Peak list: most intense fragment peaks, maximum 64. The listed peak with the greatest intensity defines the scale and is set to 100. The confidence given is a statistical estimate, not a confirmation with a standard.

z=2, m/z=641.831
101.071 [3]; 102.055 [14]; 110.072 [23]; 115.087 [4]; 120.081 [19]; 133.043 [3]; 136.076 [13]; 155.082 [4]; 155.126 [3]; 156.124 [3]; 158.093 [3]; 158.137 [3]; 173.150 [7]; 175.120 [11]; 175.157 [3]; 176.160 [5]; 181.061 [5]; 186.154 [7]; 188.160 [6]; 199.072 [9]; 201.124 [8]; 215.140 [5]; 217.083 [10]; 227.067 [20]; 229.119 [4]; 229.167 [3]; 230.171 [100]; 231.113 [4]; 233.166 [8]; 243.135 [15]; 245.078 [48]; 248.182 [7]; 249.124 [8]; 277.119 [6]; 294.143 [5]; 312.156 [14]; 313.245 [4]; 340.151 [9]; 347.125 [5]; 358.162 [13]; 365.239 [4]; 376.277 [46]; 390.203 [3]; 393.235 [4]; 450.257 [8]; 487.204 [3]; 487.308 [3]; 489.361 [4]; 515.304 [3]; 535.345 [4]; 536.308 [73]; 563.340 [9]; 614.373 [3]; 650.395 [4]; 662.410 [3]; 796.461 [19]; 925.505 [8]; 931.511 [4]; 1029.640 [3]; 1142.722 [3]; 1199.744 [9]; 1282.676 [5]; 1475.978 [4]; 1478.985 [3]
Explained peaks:
- 376.28: y_1+
- 536.31: y_2+
- 796.46: y_4+
- 925.51: y_5+
- 245.08: b_2+
- 358.16: b_3+
- 487.20: b_4+
- 227.07: b_2-H2O+
- 340.15: b_3-H2O+
- 102.06: a_1+
- 217.08: a_2+
- 201.12: int DI-CO
- 215.14: int IE-CO
- 229.12: int DI
- 243.14: int IE
- 249.12: int EF-CO
- 277.12: int EF
- 390.20: int IEF
- 120.08: Imm-F
- 133.04: Imm-C(cam)
- 230.17: intact tag
Candidate: EDIEFIC[Carbamidomethyl]K[TMT6plex]
Probability correct: 98%
PTMs: carbamidomethylation on C7 and a TMT 6/10/11-plex tag on K8
Explained intensity: 64%
Cleavages seen: 5 of 7
From protein: T-complex protein 1 subunit delta (CCT4, P50991)
Protein positions: 331-338
Protein's organism: Homo sapiens
Precursor neutral mass: 1281.647 Da
Order not shown by the fragments: E1-D2, F5-I6

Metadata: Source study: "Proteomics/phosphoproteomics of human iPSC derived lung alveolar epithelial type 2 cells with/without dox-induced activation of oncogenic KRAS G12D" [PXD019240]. The sample is from Homo sapiens. The digest was prepared with trypsin. Mass spectrometer used: Q Exactive HF-X. Peaks come from MaxQuant's processed lists, in which most multiply charged fragments are given as 1+.